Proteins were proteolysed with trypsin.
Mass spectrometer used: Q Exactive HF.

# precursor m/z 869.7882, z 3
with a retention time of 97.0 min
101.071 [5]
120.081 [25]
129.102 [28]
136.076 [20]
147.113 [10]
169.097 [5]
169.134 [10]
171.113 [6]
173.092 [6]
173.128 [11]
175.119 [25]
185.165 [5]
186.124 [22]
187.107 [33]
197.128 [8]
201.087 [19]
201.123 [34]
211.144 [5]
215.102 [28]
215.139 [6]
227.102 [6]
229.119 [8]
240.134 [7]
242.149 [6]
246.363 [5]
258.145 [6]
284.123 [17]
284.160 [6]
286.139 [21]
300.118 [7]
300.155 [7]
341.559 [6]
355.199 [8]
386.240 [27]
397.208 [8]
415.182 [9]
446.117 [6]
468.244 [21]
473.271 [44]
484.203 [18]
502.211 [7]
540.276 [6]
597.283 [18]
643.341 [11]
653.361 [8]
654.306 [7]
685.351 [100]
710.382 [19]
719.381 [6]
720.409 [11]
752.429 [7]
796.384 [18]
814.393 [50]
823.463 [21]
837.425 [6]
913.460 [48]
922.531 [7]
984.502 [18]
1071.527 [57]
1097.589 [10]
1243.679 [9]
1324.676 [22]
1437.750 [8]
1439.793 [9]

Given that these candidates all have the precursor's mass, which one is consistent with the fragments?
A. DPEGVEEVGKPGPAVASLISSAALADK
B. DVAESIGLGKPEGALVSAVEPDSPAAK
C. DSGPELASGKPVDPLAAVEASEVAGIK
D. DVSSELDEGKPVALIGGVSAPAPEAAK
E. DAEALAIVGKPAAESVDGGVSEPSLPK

Best fit: B
How many b and y ions does each candidate match? 1 for A, 15 for B, 1 for C, 3 for D and 1 for E.

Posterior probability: 0.99
Peak annotations:
* 129.102 = y1-H2O
* 147.113 = y1
* 169.097 = int. PA
* 171.113 = int. VA
* 173.092 = int. AE-CO
* 186.124 = int. GK
* 187.107 = a2
* 201.087 = int. AE
* 201.123 = y2-NH3
* 215.102 = b2
* 227.102 = int. PE
* 229.119 = int. VE
* 240.134 = int. PAA
* 242.149 = int. GAL
* 258.145 = a3
* 284.123 = int. PEG
* 286.139 = b3
* 300.118 = int. PDS
* 300.155 = int. VAE
* 355.199 = int. KPE
* 386.240 = y4
* 397.208 = int. AVEP
* 415.182 = b4
* 468.244 = int. PEGAL
* 473.271 = y5
* 484.203 = b5-H2O
* 502.211 = b5
* 597.283 = b6-H2O
* 654.306 = b7-H2O
* 685.351 = y7
* 710.382 = b15-H2O^2
* 719.381 = b15^2
* 796.384 = y8-H2O
* 814.393 = y8
* 913.460 = y9
* 984.502 = y10
* 1071.527 = y11
* 1324.676 = b14
* 1437.750 = b15